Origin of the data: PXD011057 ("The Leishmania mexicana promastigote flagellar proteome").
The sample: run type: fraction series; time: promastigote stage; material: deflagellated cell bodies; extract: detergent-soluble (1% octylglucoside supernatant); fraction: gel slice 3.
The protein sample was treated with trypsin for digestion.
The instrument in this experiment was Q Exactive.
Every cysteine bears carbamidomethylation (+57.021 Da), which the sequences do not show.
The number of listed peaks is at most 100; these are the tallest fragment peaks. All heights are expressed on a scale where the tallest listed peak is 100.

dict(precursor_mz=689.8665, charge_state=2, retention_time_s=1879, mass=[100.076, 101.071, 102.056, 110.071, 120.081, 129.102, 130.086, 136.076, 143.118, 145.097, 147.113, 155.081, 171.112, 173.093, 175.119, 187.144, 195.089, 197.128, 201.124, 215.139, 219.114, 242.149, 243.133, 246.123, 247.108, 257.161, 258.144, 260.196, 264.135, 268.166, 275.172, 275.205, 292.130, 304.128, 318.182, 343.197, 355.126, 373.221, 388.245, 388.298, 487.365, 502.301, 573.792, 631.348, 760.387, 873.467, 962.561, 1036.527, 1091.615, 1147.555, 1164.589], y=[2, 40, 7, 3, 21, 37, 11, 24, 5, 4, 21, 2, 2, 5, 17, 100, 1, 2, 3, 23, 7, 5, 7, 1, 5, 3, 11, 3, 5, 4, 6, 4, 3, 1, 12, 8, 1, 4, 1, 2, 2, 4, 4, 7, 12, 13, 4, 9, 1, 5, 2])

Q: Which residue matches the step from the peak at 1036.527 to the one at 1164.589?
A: Gap of 128.062 observed, consistent with residue mass 128.059 for glutamine (Q).

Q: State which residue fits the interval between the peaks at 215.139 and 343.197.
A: The observed gap, 128.058, agrees with the residue mass of glutamine (Q), 128.059.

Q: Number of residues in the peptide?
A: The peptide has 11 residues.

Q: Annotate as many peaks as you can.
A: {"y1 +K": 147.113, "y2 +Q": 275.172, "y4 +NL": 502.301, "y5 +E": 631.348, "y6 +E": 760.387, "y7 +L": 873.467, "y8 +Y": 1036.527, "y9 +Q": 1164.589, "b2 +TI": 215.139, "b3 +Q": 343.197, "y1-18": 129.102, "y1-17": 130.086, "y2-18": 257.161, "y2-17": 258.144, "y9-17": 1147.555, "y9-18^2": 573.792, "b2-18": 197.128, "a2": 187.144, "internal IQ": 242.149, "internal LE": 243.133, "internal QY-28": 264.135, "internal QY": 292.130, "immonium Q": 101.071, "immonium E": 102.056, "immonium Y": 136.076}

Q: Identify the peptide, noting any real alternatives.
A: TIQYLEENLQK 99%

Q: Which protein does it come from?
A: Proteasome regulatory non-ATP-ase subunit 2,putative (LMXM_28_1730, E9AZZ2), residues 478 to 488.

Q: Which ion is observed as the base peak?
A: m/z 187.144 is due to a2, that is, the first 2 residues (TI), charge 1+, minus CO.

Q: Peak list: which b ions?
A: b2 and b3.

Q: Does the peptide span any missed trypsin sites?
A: The peptide contains none.